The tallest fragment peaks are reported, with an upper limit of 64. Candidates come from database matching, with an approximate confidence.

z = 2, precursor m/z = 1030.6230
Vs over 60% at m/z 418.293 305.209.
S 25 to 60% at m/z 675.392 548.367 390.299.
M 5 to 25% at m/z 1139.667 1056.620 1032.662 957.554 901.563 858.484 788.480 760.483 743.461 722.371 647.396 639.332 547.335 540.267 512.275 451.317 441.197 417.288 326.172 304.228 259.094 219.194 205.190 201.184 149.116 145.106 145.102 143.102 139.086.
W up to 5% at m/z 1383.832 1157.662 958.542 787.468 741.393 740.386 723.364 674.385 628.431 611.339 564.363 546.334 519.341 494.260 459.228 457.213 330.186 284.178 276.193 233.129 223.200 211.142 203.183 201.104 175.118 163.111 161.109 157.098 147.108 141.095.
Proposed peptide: [iTRAQ8plex]-IPLDDVVTILEPK[iTRAQ8plex]
Confidence: almost certain
Calculated mass: 2059.2390 Da
Precursor error: -3.7 ppm
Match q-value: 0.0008
Protein: 40S ribosomal protein S3 (PTTT1_LOCUS48899, A0A8J9X6S6)
Residues: 198-210
Order not shown by the fragments: P2-L3
Peak assignments:
m/z 305.209: intact tag
m/z 326.172: int(PLD)
m/z 390.299: a1
m/z 418.293: b1
m/z 441.197: int(PLDD)
m/z 451.317: y1
m/z 540.267: int(PLDDV)
m/z 548.367: y2
m/z 628.431: b3
m/z 639.332: int(PLDDVV)
m/z 743.461: b4
m/z 858.484: b5
m/z 957.554: b6
m/z 1056.620: b7
m/z 1139.667: b8-H2O
m/z 1157.662: b8
m/z 1383.832: b10

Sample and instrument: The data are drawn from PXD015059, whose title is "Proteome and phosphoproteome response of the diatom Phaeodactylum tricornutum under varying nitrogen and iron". Sample from Phaeodactylum tricornutum. Sample details: material: cells. Protease for the digest: trypsin. Source instrument: LTQ Orbitrap Velos.